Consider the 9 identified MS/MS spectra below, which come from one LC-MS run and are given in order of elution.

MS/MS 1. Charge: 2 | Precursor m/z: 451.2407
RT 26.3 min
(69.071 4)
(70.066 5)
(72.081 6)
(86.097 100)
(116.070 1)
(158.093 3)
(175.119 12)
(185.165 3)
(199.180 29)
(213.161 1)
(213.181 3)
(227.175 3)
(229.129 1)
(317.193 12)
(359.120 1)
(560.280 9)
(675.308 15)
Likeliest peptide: IIDGADAAR
Conf.: 0.99
Other possibilities: nothing close
Modified residues: none | Error: +0.4 ppm | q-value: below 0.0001
Marked peaks: immonium L/I = 86.097; y1-NH3 = 158.093; y1 = 175.119; a2 = 199.180; b2 = 227.175; y2-NH3 = 229.129; y3 = 317.193; int(DGAD) = 359.120; y6 = 560.280; y7 = 675.308

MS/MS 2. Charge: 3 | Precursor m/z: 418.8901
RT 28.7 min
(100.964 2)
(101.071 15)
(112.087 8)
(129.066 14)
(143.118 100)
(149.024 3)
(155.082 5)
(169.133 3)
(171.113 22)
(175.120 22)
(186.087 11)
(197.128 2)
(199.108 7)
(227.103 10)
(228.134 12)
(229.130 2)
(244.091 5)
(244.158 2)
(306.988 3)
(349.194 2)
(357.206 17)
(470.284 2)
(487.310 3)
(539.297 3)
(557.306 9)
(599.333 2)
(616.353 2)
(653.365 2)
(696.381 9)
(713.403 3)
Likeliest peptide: GLGAGADPEVGRR
Conf.: 0.99
Other possibilities: nothing close
Modified residues: none | Error: +0.7 ppm | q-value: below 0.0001
Marked peaks: int(GA-CO) = 101.071; immonium R-NH3 = 112.087; int(GA) = 129.066; a2 = 143.118; b2 = 171.113; y1 = 175.120; int(GAG) = 186.087; int(PE-CO) = 199.108; int(PE) = 227.103; b3 = 228.134; int(GAD) = 244.091; y4²⁺ = 244.158; y6²⁺ = 357.206; y4-NH3 = 470.284; y4 = 487.310; int(PEVGR) = 539.297; y5 = 616.353; y6-NH3 = 696.381; y6 = 713.403

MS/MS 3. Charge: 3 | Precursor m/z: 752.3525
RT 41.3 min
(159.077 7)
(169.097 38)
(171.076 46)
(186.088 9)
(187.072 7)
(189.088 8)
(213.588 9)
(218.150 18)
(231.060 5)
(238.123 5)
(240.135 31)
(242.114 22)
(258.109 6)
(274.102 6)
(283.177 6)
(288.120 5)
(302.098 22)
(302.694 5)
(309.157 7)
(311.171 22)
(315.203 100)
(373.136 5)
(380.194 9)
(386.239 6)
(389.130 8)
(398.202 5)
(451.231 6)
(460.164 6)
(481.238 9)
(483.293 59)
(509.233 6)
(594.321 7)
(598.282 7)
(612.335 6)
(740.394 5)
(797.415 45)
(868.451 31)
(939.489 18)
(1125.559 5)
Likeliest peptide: TSAPAAASEASADDAAAGQEPAPAK
Conf.: 0.90
Other possibilities: nothing close
Modified residues: none | Error: +0.3 ppm | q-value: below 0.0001
Marked peaks: int(SA) = 159.077; int(AP) = 169.097; b2-H2O = 171.076; int(GQ) = 186.088; int(AD) = 187.072; b2 = 189.088; y2 = 218.150; int(DD) = 231.060; int(APA) = 240.135; b3-H2O = 242.114; int(QE) = 258.109; int(SAD) = 274.102; int(ASE) = 288.120; int(ADD) = 302.098; int(APAA) = 311.171; y3 = 315.203; int(ADDA) = 373.136; y4 = 386.239; int(SADD) = 389.130; int(PAAAS) = 398.202; b6-H2O = 481.238; y5 = 483.293; y6-H2O = 594.321; y6 = 612.335; y7 = 740.394; y8 = 797.415; y9 = 868.451; y10 = 939.489; y12 = 1125.559

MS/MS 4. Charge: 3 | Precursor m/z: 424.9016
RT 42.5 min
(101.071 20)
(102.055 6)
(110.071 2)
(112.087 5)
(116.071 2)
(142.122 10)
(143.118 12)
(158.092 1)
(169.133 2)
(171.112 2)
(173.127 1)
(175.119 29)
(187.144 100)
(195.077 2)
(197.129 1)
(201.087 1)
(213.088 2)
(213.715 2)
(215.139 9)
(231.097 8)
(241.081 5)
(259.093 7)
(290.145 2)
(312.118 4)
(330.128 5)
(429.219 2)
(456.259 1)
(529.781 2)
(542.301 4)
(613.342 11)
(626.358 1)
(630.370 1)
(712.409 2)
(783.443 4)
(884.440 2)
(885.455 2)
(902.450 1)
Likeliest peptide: TIEEAVAIRDR
Conf.: 0.90
Other possibilities: nothing close
Modified residues: none | Error: -0.3 ppm | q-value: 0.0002
Marked peaks: immonium E = 102.055; immonium R-NH3 = 112.087; int(AV-CO) = 143.118; y1-NH3 = 158.092; int(AV) = 171.112; y1 = 175.119; a2 = 187.144; b2-H2O = 197.129; int(EA) = 201.087; b2 = 215.139; int(EE-CO) = 231.097; int(EE-H2O) = 241.081; int(EE) = 259.093; y2 = 290.145; int(EEA-H2O) = 312.118; int(EEA) = 330.128; y3-NH3 = 429.219; y8-H2O²⁺ = 456.259; y9²⁺ = 529.781; y4-NH3 = 542.301; y5-NH3 = 613.342; y5 = 630.370; y6-NH3 = 712.409; y7-NH3 = 783.443

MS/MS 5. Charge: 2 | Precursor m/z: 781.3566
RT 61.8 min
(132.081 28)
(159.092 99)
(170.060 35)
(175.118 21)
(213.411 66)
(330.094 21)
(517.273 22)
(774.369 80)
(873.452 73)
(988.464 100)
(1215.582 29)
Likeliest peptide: WC(+57.02)QVDVGEAEGGVR
Conf.: 0.90
Other possibilities: nothing close
Modified residues: carbamidomethylation on C2 | Error: -0.3 ppm | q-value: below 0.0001
Marked peaks: immonium W = 159.092; y1 = 175.118; y5 = 517.273; y8 = 774.369; y9 = 873.452; y10 = 988.464; y12 = 1215.582

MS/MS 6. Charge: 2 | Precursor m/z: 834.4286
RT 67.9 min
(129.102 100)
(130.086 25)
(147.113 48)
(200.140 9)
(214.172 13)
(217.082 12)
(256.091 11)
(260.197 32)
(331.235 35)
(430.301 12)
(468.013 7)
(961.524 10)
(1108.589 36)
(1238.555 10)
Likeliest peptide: DTGSAKFDSTVEVALK
Conf.: 0.90
Other possibilities: nothing close
Modified residues: none | Error: +0.8 ppm | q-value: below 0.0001
Marked peaks: y1-H2O = 129.102; y1-NH3 = 130.086; y1 = 147.113; int(AK) = 200.140; b2 = 217.082; b3-H2O = 256.091; y2 = 260.197; y3 = 331.235; y4 = 430.301; y9 = 961.524; y10 = 1108.589; b12 = 1238.555

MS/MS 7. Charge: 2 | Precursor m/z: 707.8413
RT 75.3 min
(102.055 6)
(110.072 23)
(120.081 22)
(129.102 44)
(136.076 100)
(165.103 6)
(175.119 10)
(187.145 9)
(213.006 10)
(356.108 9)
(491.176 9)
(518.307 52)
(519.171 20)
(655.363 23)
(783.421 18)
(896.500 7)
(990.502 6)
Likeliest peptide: (-17.03)-QDEYLQHPVFR
Conf.: 0.99
Other possibilities: nothing close
Modified residues: cyclisation to pyroglutamate on the N-terminus | Error: +0.2 ppm | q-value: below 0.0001
Marked peaks: immonium E = 102.055; immonium H = 110.072; immonium F = 120.081; immonium Y = 136.076; y1 = 175.119; b3 = 356.108; a4 = 491.176; y4 = 518.307; b4 = 519.171; y5 = 655.363; y6 = 783.421; y7 = 896.500

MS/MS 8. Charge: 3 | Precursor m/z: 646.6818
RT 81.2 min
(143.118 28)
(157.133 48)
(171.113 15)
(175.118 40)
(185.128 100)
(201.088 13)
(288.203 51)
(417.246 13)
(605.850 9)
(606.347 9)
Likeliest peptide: IAVAEEDPAAVALRDELR
Conf.: 0.90
Other possibilities: nothing close
Modified residues: none | Error: +0.9 ppm | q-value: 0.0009
Marked peaks: int(AV-CO) = 143.118; a2 = 157.133; int(AV) = 171.113; y1 = 175.118; b2 = 185.128; int(AE) = 201.088; y2 = 288.203; y3 = 417.246; y11²⁺ = 605.850; y11²⁺ iso1 = 606.347

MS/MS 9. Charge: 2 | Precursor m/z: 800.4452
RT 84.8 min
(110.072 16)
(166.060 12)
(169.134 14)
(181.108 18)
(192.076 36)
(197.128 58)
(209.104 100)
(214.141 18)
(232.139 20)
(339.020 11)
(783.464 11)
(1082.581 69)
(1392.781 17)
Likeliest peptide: AHPVIPSDLLPLDGR
Conf.: 0.90
Other possibilities: nothing close
Modified residues: none | Error: -1.4 ppm | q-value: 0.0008
Marked peaks: immonium H = 110.072; int(PV-CO) = 169.134; a2 = 181.108; int(PV) = 197.128; b2 = 209.104; y2 = 232.139; y7 = 783.464; y10 = 1082.581

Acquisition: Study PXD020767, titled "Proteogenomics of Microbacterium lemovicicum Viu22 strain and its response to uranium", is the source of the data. Sample: Microbacterium sp. LEw-1055. The peptides come from proteins digested with trypsin. Acquired on Q Exactive HF.